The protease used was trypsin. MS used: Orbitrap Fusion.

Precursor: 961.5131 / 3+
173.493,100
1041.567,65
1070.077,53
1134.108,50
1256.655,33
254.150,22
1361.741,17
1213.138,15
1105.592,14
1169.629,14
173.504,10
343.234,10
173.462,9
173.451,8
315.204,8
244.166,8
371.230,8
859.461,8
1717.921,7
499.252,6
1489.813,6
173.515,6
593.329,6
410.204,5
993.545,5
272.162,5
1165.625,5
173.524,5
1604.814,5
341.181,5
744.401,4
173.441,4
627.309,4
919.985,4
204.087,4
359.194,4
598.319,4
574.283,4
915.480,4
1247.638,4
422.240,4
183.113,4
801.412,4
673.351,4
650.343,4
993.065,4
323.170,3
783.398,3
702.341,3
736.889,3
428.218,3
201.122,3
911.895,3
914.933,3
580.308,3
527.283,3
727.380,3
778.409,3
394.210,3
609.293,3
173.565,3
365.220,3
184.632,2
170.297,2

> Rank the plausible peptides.
VTAVSSAGAGPPAVLDQPVHIQETIEAPK
P(correct): 99%

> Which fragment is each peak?
1041.567 = y(19)^2; 1070.077 = y(20)^2; 1134.108 = y(22)^2; 1256.655 = y(25)^2; 254.150 = b(3)-H2O; 1361.741 = y(12); 1213.138 = y(24)^2; 1105.592 = y(21)^2; 1169.629 = y(23)^2; 343.234 = a(4); 315.204 = y(3); 244.166 = y(2); 371.230 = b(4); 859.461 = y(15)^2; 1717.921 = b(19); 1489.813 = y(13); 593.329 = PPAVLD internal; 272.162 = b(3); 1165.625 = b(14); 1604.814 = y(14); 744.401 = b(9); 359.194 = TAVS internal; 598.319 = b(7)-H2O; 915.480 = y(8); 183.113 = b(2)-H2O; 801.412 = b(10); 673.351 = b(8); 323.170 = AGPP internal; 783.398 = b(10)-H2O; 736.889 = y(13)-NH3^2; 201.122 = b(2); 527.283 = b(6)-H2O; 394.210 = y(7)^2; 365.220 = PPAV internal

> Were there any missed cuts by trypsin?
It has none.

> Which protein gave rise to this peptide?
Myosin-binding protein H (A0A8D1W4V3), residues 179 to 207; number of other genes with the same peptide: 10.